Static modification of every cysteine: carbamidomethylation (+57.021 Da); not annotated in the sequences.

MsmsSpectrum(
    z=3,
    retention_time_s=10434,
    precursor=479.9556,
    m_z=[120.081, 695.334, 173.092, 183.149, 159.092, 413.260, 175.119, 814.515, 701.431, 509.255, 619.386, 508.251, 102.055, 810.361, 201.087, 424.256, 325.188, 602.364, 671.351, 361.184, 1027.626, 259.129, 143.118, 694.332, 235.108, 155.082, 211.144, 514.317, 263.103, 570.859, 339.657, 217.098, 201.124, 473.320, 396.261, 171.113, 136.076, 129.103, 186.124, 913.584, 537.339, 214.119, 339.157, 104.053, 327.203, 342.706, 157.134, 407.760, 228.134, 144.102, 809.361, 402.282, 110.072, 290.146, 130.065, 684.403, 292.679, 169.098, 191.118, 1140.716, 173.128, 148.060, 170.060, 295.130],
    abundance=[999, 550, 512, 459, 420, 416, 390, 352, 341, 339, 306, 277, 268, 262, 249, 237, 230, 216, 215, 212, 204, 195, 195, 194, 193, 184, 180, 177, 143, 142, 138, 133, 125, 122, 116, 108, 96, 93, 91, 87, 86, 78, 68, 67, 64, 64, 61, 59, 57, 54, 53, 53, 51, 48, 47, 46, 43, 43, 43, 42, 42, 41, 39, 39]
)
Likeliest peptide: AEPLNVIVEAVKR
Reliability: 99%
Explained intensity: 41% | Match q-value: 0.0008 | Specificity: one end was not made by the enzyme | Stretches of unproven order: A1-E2, V11-K12
Peak annotations: 102.055 (imm. E), 173.092 (a2+), 175.119 (y1+), 201.087 (b2+), 292.679 (y5-H2O++), 325.188 (int. PLN), 327.203 (int. LNV), 342.706 (y6-NH3++), 402.282 (y3+), 407.760 (y7++), 413.260 (y11+++), 424.256 (int. PLNV), 473.320 (y4+), 514.317 (y9++), 537.339 (int. PLNVI), 570.859 (y10++), 602.364 (y5+), 619.386 (y11++), 684.403 (y6-NH3+), 701.431 (y6+), 814.515 (y7+), 913.584 (y8+), 1027.626 (y9+), 1140.716 (y10+)

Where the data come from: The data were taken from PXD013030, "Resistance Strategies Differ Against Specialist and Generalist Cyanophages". Experimental condition: organism: Synechococcus; treatment: cyanophage infection. The peptides come from proteins digested with trypsin. Acquired on Q Exactive with HCD.